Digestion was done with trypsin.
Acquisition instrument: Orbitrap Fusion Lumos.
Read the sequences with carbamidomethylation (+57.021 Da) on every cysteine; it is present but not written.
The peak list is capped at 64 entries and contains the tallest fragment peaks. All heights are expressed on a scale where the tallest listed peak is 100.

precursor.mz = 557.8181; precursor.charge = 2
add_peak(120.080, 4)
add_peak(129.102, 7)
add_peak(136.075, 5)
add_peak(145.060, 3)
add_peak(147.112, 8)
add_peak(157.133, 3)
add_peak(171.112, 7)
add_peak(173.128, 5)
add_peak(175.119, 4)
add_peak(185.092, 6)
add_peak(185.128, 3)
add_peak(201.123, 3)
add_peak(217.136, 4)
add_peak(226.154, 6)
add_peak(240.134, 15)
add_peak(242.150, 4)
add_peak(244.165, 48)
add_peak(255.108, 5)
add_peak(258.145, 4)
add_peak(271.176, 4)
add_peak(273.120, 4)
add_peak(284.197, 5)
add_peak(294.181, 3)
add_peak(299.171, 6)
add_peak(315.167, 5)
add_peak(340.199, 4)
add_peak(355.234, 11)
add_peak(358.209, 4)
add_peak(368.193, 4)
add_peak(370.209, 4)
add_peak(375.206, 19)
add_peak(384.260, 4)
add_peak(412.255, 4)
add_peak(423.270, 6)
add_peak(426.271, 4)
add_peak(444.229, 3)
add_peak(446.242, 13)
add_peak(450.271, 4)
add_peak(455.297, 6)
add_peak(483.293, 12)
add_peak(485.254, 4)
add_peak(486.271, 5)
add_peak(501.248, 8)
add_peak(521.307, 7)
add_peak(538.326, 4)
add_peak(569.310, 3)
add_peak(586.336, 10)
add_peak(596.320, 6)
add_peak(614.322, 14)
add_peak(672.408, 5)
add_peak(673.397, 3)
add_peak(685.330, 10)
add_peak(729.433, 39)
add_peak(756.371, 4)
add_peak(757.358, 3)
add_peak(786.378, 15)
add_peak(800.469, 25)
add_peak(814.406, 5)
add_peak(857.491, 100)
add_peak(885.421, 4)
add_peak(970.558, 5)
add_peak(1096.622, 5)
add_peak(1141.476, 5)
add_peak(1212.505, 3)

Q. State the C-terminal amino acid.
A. That is lysine (K).

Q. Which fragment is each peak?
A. 147.112 [y1 +K]; 244.165 [y2 +P]; 375.206 [y3 +M]; 446.242 [y4 +A]; 672.408 [y6 +IL]; 729.433 [y7 +G]; 800.469 [y8 +A]; 857.491 [y9 +G]; 145.060 [b2 +GS]; 258.145 [b3 +I]; 315.167 [b4 +G]; 129.102 [y1-18]; 226.154 [y2-18]; 240.134 [b3-18]; 368.193 [b5-18]; 157.133 [int LA-28]; 171.112 [int IG]; 173.128 [int SI-28]; 185.128 [int LA]; 201.123 [int SI]; 242.150 [int IGA]; 284.197 [int GIL]; 299.171 [int IGAG]; 355.234 [int AGIL]

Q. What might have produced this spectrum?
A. GSIGAGILAMPK [0.99]

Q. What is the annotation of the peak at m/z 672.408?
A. The peak at m/z 672.408 is the ion y6, which here means the last 6 residues (ILAMPK), charge 1+.

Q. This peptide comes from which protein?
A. Amino acid transporter transmembrane domain-containing protein (g.14175, A0A1B6FX36, Cuerna arida), residues 84 to 95.

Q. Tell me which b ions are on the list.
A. b2, b3 and b4.

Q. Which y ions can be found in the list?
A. y1, y2, y3, y4, y6, y7, y8 and y9.